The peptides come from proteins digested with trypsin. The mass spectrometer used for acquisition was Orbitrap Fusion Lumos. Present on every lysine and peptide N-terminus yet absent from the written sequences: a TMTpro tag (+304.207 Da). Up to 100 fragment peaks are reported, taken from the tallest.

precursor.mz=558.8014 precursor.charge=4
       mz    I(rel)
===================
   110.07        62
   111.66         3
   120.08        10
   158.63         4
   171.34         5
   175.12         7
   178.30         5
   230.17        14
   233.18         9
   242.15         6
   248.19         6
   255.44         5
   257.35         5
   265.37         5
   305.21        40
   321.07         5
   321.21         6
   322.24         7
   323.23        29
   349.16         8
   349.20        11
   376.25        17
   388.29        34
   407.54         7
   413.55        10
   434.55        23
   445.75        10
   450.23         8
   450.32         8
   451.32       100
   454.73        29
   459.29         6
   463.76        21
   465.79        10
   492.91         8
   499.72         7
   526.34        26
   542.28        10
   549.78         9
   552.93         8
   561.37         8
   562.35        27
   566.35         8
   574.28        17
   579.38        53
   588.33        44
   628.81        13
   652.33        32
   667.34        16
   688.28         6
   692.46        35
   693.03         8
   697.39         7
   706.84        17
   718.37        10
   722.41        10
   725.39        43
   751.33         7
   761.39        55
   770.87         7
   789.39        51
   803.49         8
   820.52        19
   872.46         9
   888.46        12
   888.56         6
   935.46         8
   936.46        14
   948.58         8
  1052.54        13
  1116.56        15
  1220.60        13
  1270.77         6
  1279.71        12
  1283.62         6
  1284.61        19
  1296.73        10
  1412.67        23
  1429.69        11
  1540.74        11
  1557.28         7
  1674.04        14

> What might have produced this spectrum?
AM[Oxidation]EHFPNHQQLQK - 99%

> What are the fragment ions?
451.32 y1; 110.07 immonium H; 761.39 a4; 579.38 y2; 789.39 b4; 588.33 b3-64; 725.39 b4-64; 305.21 whole tag; 692.46 y3; 652.33 b3; 562.35 y2-17; 1412.67 b9; 1284.61 b8; 820.52 y4; 706.84 b9^2; 376.25 b1; 574.28 b7^2; 936.46 b5; 1279.71 y8-17; 1540.74 b10; 120.08 immonium F; 718.37 internal PNHQQL; 1296.73 y8; 722.41 y9^2; 872.46 b5-64; 349.16 internal PNH; 561.37 y2-18; 948.58 y5; 803.49 y4-17; 770.87 b10^2; 242.15 internal QL; 459.29 b2-64

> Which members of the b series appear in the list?
b1, b3, b4, b5, b7, b8, b9 and b10.